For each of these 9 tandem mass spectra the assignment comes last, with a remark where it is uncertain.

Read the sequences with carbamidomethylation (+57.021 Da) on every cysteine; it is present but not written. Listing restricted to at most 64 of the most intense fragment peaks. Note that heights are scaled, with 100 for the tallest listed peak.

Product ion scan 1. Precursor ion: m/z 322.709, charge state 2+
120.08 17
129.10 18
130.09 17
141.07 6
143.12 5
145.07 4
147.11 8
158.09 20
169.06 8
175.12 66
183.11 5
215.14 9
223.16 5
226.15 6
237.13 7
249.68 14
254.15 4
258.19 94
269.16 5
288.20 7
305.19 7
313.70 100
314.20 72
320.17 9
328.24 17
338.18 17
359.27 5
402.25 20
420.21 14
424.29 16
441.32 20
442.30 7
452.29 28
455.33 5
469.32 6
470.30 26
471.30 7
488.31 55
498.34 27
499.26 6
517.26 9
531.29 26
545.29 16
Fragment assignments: -
Likeliest peptide: no peptide assigned

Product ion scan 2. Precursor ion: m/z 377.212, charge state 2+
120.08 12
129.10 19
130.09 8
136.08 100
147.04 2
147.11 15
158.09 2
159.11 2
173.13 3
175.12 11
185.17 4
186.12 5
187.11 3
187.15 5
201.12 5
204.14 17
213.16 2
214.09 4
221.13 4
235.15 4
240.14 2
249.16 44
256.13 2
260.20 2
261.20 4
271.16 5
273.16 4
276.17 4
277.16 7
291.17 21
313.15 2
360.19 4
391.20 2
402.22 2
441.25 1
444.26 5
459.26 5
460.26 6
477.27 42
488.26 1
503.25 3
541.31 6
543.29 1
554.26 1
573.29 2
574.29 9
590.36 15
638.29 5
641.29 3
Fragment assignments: y1 147.11; y2 204.14; y3 291.17; y5 477.27; y6 590.36; b2 277.16; y1-H2O 129.10; y1-NH3 130.09; y2-H2O 186.12; y2-NH3 187.11; y3-H2O 273.16; y4-H2O 360.19; y5-H2O 459.26; a2 249.16; int. LV-CO 185.17; int. LV 213.16; Y immonium 136.08
Likeliest peptide: YLVSSGK - probable, 90%
Theoretical neutral mass: 752.4069 Da | Bond coverage: 5 of 6

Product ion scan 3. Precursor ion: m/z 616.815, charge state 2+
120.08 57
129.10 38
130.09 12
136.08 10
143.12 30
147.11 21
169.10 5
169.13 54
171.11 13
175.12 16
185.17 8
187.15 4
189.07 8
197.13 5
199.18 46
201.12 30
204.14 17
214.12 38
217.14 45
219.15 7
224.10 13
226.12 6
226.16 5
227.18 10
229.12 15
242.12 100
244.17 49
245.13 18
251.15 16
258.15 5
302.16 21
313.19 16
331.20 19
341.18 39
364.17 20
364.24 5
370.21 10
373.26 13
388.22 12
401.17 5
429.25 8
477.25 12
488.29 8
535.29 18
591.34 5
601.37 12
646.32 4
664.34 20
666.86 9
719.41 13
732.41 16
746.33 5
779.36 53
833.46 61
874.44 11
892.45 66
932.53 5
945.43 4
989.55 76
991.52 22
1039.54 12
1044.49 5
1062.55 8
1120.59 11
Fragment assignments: -
Likeliest peptide: no reliable match

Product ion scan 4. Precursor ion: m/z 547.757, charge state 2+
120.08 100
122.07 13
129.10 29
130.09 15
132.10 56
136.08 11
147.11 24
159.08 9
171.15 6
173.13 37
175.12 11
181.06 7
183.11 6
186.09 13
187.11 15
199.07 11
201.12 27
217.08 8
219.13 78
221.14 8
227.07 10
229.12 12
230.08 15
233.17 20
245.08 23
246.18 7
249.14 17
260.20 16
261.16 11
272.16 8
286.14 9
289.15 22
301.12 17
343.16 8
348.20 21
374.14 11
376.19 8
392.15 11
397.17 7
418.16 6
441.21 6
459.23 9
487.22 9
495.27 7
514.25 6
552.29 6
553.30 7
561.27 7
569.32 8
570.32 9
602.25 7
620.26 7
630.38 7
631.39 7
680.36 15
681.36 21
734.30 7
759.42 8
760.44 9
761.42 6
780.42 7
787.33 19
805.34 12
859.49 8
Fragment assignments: -
Likeliest peptide: unassigned

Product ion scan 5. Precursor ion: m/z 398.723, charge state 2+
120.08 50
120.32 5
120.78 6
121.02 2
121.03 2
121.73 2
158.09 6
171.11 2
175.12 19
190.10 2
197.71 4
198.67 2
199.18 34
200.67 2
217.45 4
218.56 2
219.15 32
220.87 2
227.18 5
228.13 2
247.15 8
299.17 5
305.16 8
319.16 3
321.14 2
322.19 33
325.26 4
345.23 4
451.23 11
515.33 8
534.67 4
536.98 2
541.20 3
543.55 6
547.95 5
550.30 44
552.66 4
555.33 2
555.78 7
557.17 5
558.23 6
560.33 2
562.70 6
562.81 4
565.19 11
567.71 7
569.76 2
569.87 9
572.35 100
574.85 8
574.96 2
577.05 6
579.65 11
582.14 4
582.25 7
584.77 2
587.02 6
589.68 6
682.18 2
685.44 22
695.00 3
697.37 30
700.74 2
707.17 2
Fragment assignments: -
Likeliest peptide: unknown

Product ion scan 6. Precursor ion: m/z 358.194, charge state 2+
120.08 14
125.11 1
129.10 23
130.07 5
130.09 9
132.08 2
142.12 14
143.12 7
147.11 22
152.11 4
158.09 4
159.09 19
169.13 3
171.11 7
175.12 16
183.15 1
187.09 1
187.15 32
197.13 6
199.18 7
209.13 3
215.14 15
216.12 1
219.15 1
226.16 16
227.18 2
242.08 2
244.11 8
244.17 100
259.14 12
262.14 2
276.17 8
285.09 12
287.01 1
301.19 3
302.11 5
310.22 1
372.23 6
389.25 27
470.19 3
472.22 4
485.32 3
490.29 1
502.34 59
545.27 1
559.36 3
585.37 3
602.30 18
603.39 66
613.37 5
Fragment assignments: y1 147.11; y2 244.17; y3 301.19; y5 545.27; y6 602.30; b2 171.11; b5 472.22; y1-H2O 129.10; y1-NH3 130.09; y2-H2O 226.16; a2 143.12; int. GPM[+15.9949] 302.11
Likeliest peptide: LGPM[+15.9949]GPK - uncertain, 60%

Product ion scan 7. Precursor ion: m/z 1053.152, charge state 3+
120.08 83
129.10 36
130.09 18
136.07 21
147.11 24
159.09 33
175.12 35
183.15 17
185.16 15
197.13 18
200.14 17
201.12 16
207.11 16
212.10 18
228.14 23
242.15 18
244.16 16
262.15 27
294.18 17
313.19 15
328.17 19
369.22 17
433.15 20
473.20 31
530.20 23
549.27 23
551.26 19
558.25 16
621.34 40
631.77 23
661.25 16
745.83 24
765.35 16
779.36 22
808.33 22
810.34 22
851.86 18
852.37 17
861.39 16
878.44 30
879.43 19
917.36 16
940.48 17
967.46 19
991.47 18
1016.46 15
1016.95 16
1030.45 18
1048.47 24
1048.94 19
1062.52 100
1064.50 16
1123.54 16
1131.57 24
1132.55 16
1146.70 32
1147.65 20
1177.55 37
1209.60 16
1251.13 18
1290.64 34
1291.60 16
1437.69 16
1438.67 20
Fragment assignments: -
Likeliest peptide: no reliable match

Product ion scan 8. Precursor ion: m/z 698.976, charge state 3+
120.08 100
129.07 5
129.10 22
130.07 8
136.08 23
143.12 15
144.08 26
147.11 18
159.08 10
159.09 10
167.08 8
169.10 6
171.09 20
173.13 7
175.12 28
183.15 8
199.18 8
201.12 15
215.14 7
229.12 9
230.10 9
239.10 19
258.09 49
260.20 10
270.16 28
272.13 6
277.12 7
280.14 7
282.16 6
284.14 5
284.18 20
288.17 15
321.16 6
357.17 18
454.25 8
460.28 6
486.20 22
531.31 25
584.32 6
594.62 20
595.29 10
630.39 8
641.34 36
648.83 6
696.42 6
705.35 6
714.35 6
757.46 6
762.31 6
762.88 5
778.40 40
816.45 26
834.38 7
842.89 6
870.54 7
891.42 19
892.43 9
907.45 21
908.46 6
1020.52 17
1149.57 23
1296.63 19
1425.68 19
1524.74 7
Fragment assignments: -
Likeliest peptide: unidentified

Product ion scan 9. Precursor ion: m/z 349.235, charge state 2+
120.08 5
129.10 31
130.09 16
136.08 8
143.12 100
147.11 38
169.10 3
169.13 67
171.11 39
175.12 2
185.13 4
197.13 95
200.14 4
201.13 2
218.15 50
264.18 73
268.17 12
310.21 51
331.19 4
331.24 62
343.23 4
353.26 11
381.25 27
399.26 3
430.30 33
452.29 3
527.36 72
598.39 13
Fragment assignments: y1 147.11; y2 218.15; y3 331.24; y4 430.30; y5 527.36; y5^2 264.18; y6 598.39; b2 171.11; b3 268.17; y1-H2O 129.10; y1-NH3 130.09; y2-H2O 200.14; y2-NH3 201.13; a2 143.12; int. AP 169.10; int. PV-CO 169.13; int. IA 185.13; int. PV 197.13; int. PVI 310.21; int. APVI 381.25
Likeliest peptide: VAPVIAK - probable, 95%
Theoretical neutral mass: 696.4534 Da | Bond coverage: 6 of 6

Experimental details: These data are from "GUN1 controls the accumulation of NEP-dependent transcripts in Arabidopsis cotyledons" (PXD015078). Material from Arabidopsis thaliana was analysed. Protein cleavage by trypsin. Source instrument: Q Exactive.